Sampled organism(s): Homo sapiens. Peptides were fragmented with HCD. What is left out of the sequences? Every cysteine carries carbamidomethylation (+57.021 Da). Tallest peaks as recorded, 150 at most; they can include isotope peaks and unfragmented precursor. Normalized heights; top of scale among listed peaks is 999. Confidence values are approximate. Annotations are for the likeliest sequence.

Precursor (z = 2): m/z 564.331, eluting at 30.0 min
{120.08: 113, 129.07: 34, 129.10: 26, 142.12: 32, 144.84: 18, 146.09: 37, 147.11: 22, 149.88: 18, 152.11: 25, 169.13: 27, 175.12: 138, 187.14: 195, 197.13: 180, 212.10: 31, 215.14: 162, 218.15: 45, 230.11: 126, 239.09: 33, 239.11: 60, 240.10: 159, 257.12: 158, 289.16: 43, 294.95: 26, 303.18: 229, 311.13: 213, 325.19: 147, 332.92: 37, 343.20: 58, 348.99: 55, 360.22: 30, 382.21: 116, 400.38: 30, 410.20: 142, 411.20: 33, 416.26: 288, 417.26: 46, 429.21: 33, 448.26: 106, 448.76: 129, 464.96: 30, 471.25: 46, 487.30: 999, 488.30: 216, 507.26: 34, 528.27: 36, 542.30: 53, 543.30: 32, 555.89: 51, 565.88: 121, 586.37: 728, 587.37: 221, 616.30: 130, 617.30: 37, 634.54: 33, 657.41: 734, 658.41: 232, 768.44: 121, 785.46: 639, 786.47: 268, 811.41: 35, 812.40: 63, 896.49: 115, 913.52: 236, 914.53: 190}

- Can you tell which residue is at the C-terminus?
  Residue: arginine (R).

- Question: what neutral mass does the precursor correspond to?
  1126.647 Da = 2 × (m/z − 1.00728).

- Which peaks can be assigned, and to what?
  175.12 (y1); 187.14 (a2); 197.13 (b2-H2O); 212.10 (int(TQ-H2O)); 215.14 (b2); 230.11 (int(TQ)); 257.12 (int(QQ)); 303.18 (y2); 325.19 (b3-H2O); 343.20 (b3); 416.26 (y3); 417.26 (y3 iso1); 448.76 (y8-NH3(2+)); 471.25 (b4); 487.30 (y4); 488.30 (y4 iso1); 542.30 (b5); 543.30 (b5 iso1); 586.37 (y5); 587.37 (y5 iso1); 657.41 (y6); 658.41 (y6 iso1); 768.44 (y7-NH3); 785.46 (y7); 786.47 (y7 iso1); 896.49 (y8-NH3); 913.52 (y8); 914.53 (y8 iso1)

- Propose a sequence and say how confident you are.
  LTQQAVALQR (prob. 0.99)